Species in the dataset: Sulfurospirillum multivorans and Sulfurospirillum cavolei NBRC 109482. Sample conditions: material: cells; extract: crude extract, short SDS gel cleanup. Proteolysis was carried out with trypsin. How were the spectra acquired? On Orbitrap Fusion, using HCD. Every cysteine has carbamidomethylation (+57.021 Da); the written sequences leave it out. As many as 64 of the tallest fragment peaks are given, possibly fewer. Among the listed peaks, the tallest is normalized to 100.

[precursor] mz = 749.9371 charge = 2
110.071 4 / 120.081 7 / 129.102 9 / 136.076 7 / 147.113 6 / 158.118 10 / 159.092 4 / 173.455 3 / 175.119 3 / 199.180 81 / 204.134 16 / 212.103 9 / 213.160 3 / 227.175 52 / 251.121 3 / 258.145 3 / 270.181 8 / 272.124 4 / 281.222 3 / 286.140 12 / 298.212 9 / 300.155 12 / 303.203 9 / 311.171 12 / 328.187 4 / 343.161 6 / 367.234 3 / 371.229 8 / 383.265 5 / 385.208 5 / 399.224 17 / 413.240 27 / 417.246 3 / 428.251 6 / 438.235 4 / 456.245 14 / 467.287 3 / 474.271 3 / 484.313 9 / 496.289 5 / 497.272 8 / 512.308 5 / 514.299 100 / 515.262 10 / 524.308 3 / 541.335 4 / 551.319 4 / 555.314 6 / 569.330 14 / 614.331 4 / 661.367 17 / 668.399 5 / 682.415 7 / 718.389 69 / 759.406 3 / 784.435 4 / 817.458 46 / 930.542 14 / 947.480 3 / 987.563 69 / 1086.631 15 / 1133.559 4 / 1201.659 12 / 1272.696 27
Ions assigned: 147.113 = y1 | 204.134 = y2 | 303.203 = y3 | 417.246 = y4 | 514.299 = y5 | 661.367 = y6 | 718.389 = y7 | 817.458 = y8 | 930.542 = y9 | 987.563 = y10 | 1086.631 = y11 | 1201.659 = y12 | 1272.696 = y13 | 227.175 = b2 | 298.212 = b3 | 413.240 = b4 | 512.308 = b5 | 569.330 = b6 | 682.415 = b7 | 129.102 = y1-H2O | 497.272 = y5-NH3 | 551.319 = b6-H2O | 199.180 = a2 | 484.313 = a5 | 541.335 = a6 | 212.103 = int(PN) | 213.160 = int(LV) | 270.181 = int(VGL) | 272.124 = int(DVG) | 286.140 = int(ADV) | 300.155 = int(IAD) | 311.171 = int(PNV) | 343.161 = int(ADVG) | 385.208 = int(DVGL) | 399.224 = int(IADV) | 120.081 = imm F
Rank 1: LIADVGLVGFPNVGK, probability 0.99
Elemental formula: C70H115N17O19 | Monoisotopic mass: 1497.8555 Da | Precursor error: +2.8 ppm | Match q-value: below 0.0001